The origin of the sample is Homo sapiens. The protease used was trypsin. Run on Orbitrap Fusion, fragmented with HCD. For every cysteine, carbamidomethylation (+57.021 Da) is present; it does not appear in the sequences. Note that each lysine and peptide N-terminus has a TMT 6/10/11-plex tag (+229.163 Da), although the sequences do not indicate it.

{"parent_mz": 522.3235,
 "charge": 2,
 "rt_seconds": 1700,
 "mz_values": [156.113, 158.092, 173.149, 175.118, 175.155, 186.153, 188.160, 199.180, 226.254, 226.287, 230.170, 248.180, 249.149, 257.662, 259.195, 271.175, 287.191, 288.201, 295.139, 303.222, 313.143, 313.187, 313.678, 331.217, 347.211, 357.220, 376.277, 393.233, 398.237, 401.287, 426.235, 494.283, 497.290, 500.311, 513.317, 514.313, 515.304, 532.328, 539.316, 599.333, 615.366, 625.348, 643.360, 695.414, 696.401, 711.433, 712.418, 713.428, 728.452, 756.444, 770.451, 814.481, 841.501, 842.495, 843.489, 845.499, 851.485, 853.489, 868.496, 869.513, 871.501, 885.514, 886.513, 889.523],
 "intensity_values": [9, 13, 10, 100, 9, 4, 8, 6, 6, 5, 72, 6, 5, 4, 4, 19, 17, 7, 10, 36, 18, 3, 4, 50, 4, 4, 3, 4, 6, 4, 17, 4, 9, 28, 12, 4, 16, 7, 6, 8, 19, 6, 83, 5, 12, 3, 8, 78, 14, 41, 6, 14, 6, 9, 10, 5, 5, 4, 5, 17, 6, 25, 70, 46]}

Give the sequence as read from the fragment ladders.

A precursor at m/z 522.3235 with charge 2+ means a neutral mass of 1042.632 Da.

y series, read from the C-terminus, beginning at water plus a proton (19.018):
y1 175.118: +156.100 = R
y2 288.201: +113.083 = L/I
y3 401.287: +113.086 = L/I
y ion 713.428: +312.141 = residues left unassigned
Delta (MH+ - last y): 330.21 = T with the terminal +229.16

b ions in order from the N-terminus, measured from a proton (1.007):
b1 331.217: +330.210 = T with the terminal +229.16
b3 515.304: +184.087 = a gap that may be P + S (this step gives no order)
b4 643.360: +128.056 = Q
b5 756.444: +113.084 = L/I
Last b ion to MH+ minus water: 269.19 = a gap that may be L/I + R (this step gives no order)

So far the sequence reads T<gap 184.087>QLLR, with masses in place of the unread parts. L stands for leucine or isoleucine, which have the same mass.

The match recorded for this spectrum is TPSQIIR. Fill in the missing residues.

- PS: calculated 184.085, observed 184.087
Calculated mass 1042.634 Da; observed 1042.632 Da.

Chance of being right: 95%
Marked peaks: 158.092 [y1-NH3], 175.118 [y1], 230.170 [whole tag], 271.175 [y2-NH3], 288.201 [y2], 303.222 [a1], 331.217 [b1], 357.220 [y6^2], 401.287 [y3], 426.235 [PSQI internal], 497.290 [b3-H2O], 513.317 [precursor-H2O^2], 515.304 [b3], 539.316 [PSQII internal], 615.366 [a4], 625.348 [b4-H2O], 643.360 [b4], 695.414 [y6-H2O], 696.401 [y6-NH3], 713.428 [y6], 728.452 [a5], 756.444 [b5]